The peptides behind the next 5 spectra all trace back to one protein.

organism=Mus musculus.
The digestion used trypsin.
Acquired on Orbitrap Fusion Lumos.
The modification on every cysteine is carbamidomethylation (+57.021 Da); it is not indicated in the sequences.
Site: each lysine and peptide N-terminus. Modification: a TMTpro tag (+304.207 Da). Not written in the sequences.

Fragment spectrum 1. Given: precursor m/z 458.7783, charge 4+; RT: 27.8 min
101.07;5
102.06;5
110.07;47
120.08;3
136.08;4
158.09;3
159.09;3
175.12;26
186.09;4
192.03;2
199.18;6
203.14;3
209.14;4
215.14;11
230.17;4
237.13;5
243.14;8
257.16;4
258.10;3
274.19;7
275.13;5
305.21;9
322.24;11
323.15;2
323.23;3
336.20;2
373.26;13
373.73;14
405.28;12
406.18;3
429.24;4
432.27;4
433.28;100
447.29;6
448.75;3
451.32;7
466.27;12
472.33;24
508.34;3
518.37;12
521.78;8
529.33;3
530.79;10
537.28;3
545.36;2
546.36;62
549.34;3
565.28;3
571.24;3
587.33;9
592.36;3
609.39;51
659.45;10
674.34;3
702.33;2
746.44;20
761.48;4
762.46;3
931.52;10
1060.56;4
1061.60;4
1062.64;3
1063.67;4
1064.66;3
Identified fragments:
y1 175.12
y2 274.19
y3 373.26
y4 472.33
y5 609.39
y6 746.44
y6++ 373.73
y8 931.52
y8++ 466.27
y9 1060.56
y9++ 530.79
y10++ 587.33
b1 433.28
b2 546.36
b3 659.45
y1-NH3 158.09
y2-NH3 257.16
y5-NH3 592.36
y7-NH3++ 429.24
y9-H2O++ 521.78
b2-NH3 529.33
a1 405.28
a2 518.37
internal GQ 186.09
internal HV-CO 209.14
internal LE-CO 215.14
internal HV 237.13
internal LE 243.14
internal HH 275.13
internal GQH 323.15
internal HVV 336.20
imm Q 101.07
imm E 102.06
imm H 110.07
Top hit: QLILEGQHHVVVR
Posterior probability: 0.99

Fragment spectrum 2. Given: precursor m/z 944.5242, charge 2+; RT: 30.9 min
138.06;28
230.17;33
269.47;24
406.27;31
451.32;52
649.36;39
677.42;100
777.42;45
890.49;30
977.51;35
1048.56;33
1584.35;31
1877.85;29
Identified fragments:
y1 451.32
y3 677.42
b1 406.27
b3 649.36
b4 777.42
b5 890.49
b6 977.51
b7 1048.56
Top hit: TQDQLSAYPEK
Posterior probability: 0.99

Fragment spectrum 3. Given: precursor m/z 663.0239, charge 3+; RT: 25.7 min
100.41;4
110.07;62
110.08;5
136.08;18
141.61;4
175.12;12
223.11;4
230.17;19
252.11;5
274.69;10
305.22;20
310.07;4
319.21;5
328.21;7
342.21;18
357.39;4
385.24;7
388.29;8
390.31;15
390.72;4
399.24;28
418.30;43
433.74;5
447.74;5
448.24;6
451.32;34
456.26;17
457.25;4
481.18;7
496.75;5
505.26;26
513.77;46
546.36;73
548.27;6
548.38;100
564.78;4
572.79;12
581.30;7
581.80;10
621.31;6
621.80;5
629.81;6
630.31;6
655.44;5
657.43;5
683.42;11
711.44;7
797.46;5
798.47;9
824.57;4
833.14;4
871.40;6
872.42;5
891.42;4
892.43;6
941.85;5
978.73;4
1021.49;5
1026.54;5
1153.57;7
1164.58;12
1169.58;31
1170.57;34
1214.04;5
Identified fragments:
y1 451.32
y2 548.38
y2++ 274.69
y3 711.44
y4 798.47
b1 418.30
b2 546.36
b3 683.42
b3++ 342.21
b4 797.46
b4++ 399.24
b5++ 456.26
b6 1026.54
b6++ 513.77
b4-NH3++ 390.72
b5-NH3++ 447.74
b6-NH3++ 505.26
b8-H2O++ 629.81
b8-NH3++ 630.31
a1 390.31
internal HN 252.11
internal HNND 481.18
imm H 110.07
imm Y 136.08
cleaved tag 305.22
Top hit: IQHNNDYSYPK
Posterior probability: 0.99

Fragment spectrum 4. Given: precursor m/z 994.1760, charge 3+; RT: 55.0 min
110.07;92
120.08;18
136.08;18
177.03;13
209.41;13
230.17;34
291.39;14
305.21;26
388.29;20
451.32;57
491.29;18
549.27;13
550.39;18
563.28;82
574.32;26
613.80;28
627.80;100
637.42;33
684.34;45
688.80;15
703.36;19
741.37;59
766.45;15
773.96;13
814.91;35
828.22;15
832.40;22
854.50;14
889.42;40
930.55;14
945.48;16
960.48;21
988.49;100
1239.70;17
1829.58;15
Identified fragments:
y1 451.32
y2 550.39
y3 637.42
b3 574.32
b4 703.36
b5 832.40
b6 889.42
b7 988.49
b8++ 563.28
b9++ 627.80
b10++ 684.34
b11++ 741.37
b12++ 814.91
imm H 110.07
imm F 120.08
imm Y 136.08
cleaved tag 305.21
Top hit: GPDEEGVHEINFLFYYESVK
Posterior probability: 0.90

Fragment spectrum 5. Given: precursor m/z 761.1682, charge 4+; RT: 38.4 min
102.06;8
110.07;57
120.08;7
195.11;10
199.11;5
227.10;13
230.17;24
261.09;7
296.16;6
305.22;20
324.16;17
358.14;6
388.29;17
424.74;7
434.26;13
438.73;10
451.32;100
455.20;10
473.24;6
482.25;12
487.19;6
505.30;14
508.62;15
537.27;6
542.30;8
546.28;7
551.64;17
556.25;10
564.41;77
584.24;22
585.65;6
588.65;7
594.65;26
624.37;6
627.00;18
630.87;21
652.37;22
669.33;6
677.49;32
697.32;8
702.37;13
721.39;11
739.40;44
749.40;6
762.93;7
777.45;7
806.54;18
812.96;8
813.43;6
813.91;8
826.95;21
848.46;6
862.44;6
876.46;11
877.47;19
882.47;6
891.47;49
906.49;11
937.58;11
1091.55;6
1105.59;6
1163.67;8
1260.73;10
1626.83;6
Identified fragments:
y1 451.32
y2 564.41
y3 677.49
y4 806.54
y5 937.58
y7 1163.67
y8 1260.73
y8++ 630.87
b1 434.26
b2 505.30
b3 652.37
b4 739.40
b5 876.46
b5++ 438.73
b6++ 482.25
b7 1091.55
b7++ 546.28
b8+++ 508.62
b9++ 826.95
b9+++ 551.64
b10++ 891.47
b10+++ 594.65
b11+++ 627.00
b13+++ 702.37
b4-H2O 721.39
b6-H2O++ 473.24
b7-H2O++ 537.27
b10-H2O++ 882.47
a3 624.37
a5 848.46
internal PP 195.11
internal EP-CO 199.11
internal EP 227.10
internal EM 261.09
internal EPP 324.16
internal PEM 358.14
internal PPEM 455.20
internal PEME 487.19
internal PPEME 584.24
internal PPEMEL 697.32
internal SQKE 777.45
imm E 102.06
imm H 110.07
imm F 120.08
cleaved tag 305.22
Top hit: EAFSHSQKEEPPEMELLK
Posterior probability: 0.99

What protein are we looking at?
Trafficking protein particle complex 8 (Trappc8, A0A286YCX6).

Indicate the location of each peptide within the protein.
IQHNNDYSYPK (173-183), GPDEEGVHEINFLFYYESVK (1038-1057), TQDQLSAYPEK (1210-1220), QLILEGQHHVVVR (1256-1268), EAFSHSQKEEPPEMELLK (1273-1290).

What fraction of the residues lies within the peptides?
5%, that is 73 of 1437 residues.